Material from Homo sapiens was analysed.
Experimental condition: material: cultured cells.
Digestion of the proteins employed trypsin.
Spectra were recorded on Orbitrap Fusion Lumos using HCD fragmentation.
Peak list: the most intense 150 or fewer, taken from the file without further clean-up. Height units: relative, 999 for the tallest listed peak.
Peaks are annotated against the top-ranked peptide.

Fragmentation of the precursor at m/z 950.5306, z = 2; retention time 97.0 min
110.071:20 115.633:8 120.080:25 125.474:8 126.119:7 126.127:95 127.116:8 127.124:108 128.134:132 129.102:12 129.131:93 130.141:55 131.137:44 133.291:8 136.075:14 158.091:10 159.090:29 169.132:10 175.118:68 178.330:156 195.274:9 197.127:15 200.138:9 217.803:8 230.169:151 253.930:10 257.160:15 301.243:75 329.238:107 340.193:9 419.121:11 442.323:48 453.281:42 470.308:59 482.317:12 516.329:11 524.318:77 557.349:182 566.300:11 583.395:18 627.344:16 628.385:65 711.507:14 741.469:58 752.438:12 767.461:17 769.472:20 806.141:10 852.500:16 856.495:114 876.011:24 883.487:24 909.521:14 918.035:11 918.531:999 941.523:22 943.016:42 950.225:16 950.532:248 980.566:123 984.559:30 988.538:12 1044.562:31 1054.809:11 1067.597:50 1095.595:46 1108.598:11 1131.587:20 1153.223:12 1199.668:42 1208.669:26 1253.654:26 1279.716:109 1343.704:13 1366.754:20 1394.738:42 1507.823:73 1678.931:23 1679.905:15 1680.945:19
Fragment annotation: 175.118 y1 +R, 470.308 y4 +PVV, 583.395 y5 +L, 769.472 y6 +W, 1044.562 y8 +QM(ox), 1343.704 y11 +AID, 329.238 b1 +(tmt)-V, 442.323 b2 +L, 557.349 b3 +D, 628.385 b4 +A, 741.469 b5 +I, 856.495 b6 +D, 984.559 b7 +Q, 1131.587 b8 +M(ox), 158.091 y1-17, 257.160 y2-17, 453.281 y4-17, 752.438 y6-17, 980.566 y8-64, 1095.595 y9-64, 1208.669 y10-64, 1279.716 y11-64, 1394.738 y12-64, 1507.823 y13-64, 1067.597 b8-64, 1366.754 b10-64, 301.243 a1, 918.531 precursor-64^2+, 941.523 precursor-18^2+, 950.532 precursor^2+, 159.090 W immonium, 230.169 cleaved tag, 126.119 reporter ion, 126.127 reporter ion, 127.124 reporter ion, 128.134 reporter ion, 129.131 reporter ion, 130.141 reporter ion, 131.137 reporter ion
First choice: (tmt)-VLDAIDQM(ox)WLPVVR
Confidence: 99%
Mods: a TMT 6/10/11-plex tag on the N-terminus and oxidation on M8 | Elemental formula: C84[13C]4H143N20[15N]O23S | Calculated monoisotopic mass: 1899.0491 Da | Precursor error: -1.3 ppm | Matched intensity: 81% | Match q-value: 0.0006 | Precursor neutral mass: 1899.047 Da | Residues whose order the peaks leave open: P11-V13